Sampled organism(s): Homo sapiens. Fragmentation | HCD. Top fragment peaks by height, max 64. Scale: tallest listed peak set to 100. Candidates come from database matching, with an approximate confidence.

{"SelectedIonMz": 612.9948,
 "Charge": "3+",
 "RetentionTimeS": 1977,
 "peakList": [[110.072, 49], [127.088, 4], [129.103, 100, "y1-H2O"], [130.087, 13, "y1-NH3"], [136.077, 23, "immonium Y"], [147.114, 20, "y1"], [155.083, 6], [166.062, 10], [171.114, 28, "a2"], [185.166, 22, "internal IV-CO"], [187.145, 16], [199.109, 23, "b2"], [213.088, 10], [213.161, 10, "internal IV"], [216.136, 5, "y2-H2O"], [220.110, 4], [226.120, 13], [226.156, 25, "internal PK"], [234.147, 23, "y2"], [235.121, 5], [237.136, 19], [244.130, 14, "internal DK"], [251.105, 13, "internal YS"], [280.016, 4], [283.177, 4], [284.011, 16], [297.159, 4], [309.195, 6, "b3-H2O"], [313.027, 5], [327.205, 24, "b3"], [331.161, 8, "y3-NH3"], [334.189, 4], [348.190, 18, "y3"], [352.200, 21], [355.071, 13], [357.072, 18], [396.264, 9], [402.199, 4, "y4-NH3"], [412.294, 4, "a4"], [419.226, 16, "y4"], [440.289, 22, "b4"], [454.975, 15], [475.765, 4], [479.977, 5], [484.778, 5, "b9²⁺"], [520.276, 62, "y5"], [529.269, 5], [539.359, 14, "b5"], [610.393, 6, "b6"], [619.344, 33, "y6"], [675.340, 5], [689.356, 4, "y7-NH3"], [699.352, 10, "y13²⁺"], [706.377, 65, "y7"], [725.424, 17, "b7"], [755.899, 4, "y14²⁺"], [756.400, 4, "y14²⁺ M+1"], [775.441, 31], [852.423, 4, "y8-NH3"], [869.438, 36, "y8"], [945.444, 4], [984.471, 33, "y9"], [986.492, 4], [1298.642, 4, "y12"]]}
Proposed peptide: TPKIVADKDYSVTANSK
Match confidence: high
Mods: none
Theoretical neutral mass: 1835.9629 Da
Precursor mass error: -0.2 ppm
Intensity explained: 70%
Bond coverage: 15 of 16
Protein: L-lactate dehydrogenase B chain (LDHB, P07195)
Species: Homo sapiens
Precursor neutral mass: 1835.963 Da